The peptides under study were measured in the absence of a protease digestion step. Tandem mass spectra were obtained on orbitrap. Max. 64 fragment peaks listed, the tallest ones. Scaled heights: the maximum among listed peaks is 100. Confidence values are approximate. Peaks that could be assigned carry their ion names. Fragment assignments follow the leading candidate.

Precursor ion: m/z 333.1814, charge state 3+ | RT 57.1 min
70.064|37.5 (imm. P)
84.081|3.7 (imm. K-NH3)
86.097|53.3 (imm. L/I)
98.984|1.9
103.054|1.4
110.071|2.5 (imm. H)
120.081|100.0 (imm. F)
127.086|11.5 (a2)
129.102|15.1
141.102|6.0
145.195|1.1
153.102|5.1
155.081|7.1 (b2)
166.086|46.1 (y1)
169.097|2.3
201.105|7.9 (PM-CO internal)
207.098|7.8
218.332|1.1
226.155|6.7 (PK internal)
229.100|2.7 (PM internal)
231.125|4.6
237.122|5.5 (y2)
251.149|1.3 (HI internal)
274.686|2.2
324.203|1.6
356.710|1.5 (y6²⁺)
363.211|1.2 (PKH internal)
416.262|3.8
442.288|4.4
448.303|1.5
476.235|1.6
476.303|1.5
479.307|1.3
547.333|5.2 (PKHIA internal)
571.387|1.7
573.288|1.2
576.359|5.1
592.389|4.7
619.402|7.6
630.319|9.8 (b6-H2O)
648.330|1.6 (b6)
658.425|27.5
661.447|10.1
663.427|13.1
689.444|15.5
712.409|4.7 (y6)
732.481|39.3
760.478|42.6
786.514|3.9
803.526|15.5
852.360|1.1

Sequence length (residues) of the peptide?
Peptide length = 9 residues.

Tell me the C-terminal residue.
Phenylalanine, symbol F.

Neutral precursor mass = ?
The m/z less the proton mass (1.00728), all multiplied by 3, is 996.522 Da.

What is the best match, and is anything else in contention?
* GPMPKHIAF - very strong, 99%

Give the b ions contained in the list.
b2 and b6.

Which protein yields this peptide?
Dehydrodolichyl diphosphate synthase complex subunit DHDDS (DHDDS, Q86SQ9), residues 23 to 31.